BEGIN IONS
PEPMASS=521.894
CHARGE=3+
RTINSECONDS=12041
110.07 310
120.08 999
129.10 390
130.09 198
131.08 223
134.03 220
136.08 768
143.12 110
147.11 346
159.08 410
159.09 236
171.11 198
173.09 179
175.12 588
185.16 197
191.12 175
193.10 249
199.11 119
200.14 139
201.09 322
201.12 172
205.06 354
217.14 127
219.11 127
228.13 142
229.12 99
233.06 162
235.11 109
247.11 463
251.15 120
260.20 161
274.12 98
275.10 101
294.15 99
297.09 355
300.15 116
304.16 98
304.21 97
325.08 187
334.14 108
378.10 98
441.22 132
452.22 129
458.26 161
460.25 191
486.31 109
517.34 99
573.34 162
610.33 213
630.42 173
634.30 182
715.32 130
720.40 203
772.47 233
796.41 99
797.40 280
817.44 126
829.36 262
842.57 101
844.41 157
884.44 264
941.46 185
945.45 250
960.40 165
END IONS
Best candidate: LC[+58.0055]TDLMNC[+58.0055]LHER
Estimated probability: 99%
Modifications: carboxymethylation on C2 and carboxymethylation on C8
Formula: C62H102N18O23S3
Bonds covered: 7 of 11
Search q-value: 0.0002
Protein match: Protein kinase C and casein kinase substrate in neurons 2 (PACSIN2, A0A8J8XAB3)
Species: Callithrix jacchus
Order not fixed by the main ion series: L1-C2, T3-L5, C8-L9
Peak assignments: Imm-H at 110.07, y1 at 175.12, a2 at 247.11, b2 at 275.10, y2 at 304.16, y3 at 441.22, y5 at 715.32, y6 at 829.36, y7 at 960.40

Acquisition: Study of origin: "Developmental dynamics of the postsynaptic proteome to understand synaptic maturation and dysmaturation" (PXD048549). Organisms in this study: Callithrix jacchus and Mus musculus. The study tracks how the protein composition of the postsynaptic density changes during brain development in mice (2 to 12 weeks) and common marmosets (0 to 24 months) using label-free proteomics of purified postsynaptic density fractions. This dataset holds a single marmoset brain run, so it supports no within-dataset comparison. Recorded for this sample: health: normal; time: adult; extract: postsynaptic density fraction. Enzyme used for proteolysis: trypsin. Fragmentation by HCD; spectra measured on Q Exactive HF-X.